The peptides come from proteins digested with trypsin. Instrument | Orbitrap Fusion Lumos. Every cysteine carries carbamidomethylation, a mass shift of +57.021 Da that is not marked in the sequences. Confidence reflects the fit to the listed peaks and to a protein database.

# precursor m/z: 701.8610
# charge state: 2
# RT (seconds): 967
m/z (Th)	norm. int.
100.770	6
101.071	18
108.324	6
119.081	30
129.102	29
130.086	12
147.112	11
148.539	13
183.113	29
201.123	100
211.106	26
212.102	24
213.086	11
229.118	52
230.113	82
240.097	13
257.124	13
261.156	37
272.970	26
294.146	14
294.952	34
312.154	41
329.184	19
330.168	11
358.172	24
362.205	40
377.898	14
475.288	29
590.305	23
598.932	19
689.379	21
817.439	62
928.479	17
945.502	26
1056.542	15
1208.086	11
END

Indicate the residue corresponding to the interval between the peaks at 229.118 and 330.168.
Spacing 101.050 -> threonine (T), residue mass 101.048.

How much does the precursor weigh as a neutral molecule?
Taking the proton mass 1.00728 off the m/z and then multiplying by 2 gives 1401.707 Da.

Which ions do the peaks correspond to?
147.11: y1 +K, 261.16: y2 +N, 362.21: y3 +T, 475.29: y4 +L, 590.31: y5 +D, 689.38: y6 +V, 817.44: y8 +GA, 945.50: y9 +Q, 229.12: b2 +EV, 330.17: b3 +T, 129.10: y1-H2O, 130.09: y1-NH3, 928.48: y9-NH3, 1056.54: y10-NH3, 211.11: b2-H2O, 312.15: b3-H2O, 201.12: a2, 212.10: int(TQ-H2O), 230.11: int(TQ), 257.12: int(QQ), 329.18: int(VTQ), 358.17: int(TQQ), 101.07: imm Q

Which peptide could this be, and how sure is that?
EVTQQGAVDLTNK
Estimated confidence: near certain, 99%

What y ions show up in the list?
y1, y2, y3, y4, y5, y6, y8 and y9.

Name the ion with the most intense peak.
mz=201.123; ion=a2; description=the first 2 residues (EV), charge 1+, minus CO